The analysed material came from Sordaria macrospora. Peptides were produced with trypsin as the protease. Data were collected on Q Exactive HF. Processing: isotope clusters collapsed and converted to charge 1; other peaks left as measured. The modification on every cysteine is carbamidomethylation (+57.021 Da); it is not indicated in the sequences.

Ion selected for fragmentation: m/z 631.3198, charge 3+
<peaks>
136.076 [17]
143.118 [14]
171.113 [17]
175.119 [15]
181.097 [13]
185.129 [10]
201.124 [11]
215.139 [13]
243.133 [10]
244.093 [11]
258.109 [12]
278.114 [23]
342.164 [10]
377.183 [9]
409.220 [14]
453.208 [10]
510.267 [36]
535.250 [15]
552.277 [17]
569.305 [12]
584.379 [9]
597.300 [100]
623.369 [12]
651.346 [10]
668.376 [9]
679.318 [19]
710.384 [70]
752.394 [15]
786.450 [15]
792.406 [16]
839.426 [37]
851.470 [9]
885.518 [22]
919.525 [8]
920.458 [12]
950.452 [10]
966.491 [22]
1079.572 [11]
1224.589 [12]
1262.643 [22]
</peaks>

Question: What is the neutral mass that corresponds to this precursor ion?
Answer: 1890.938 Da = 3 × (m/z − 1.00728).

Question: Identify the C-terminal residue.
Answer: Arginine, symbol R.

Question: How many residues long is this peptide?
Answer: Residue count: 18.

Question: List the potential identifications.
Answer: GLANNVVAADQELSTSFR
Conf.: confident, 99%

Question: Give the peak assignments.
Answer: 143.118 = a2 | 171.113 = b2 | 175.119 = y1 | 185.129 = int(LA) | 201.124 = int(LS) | 215.139 = int(EL-CO) | 243.133 = int(EL) | 244.093 = int(DQ) | 258.109 = int(QE) | 409.220 = y3 | 453.208 = b5-NH3 | 510.267 = y4 | 552.277 = b6-NH3 | 569.305 = b6 | 597.300 = y5 | 651.346 = b7-NH3 | 668.376 = b7 | 710.384 = y6 | 839.426 = y7 | 950.452 = y8-NH3 | 1224.589 = y11

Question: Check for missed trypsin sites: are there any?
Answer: Missed sites: 0.

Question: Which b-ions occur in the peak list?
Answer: b2, b6 and b7.